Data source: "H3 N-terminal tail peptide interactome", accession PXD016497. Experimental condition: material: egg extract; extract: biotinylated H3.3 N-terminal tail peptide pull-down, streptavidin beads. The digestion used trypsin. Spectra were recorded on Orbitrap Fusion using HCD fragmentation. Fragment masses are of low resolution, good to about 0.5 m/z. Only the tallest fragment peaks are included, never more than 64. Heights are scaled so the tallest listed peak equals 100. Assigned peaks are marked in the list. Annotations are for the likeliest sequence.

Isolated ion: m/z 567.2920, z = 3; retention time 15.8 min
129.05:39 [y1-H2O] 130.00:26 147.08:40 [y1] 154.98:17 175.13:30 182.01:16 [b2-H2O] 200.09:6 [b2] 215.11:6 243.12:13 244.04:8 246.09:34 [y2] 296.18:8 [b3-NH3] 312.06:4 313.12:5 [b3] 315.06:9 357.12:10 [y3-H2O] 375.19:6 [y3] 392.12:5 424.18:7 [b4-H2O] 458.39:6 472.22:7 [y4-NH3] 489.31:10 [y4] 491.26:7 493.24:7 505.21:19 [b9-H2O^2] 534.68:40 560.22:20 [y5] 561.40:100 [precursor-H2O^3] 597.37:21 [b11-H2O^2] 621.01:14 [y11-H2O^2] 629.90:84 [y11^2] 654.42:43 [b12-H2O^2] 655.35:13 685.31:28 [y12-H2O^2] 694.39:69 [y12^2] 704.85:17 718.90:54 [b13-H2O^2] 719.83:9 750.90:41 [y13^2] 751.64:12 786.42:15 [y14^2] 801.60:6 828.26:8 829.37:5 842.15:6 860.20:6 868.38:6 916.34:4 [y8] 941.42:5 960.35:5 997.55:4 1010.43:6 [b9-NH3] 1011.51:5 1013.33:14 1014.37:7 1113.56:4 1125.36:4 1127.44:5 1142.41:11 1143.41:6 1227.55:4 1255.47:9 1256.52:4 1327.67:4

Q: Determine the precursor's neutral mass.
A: 1698.854 Da, obtained as 3 × (m/z − 1.00728).

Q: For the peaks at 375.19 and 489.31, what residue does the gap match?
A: They sit 114.12 apart, and that matches asparagine (N) (residue mass 114.04).

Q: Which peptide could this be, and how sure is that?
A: QALEGERNELANEVK
Assignment confidence: secure, 99%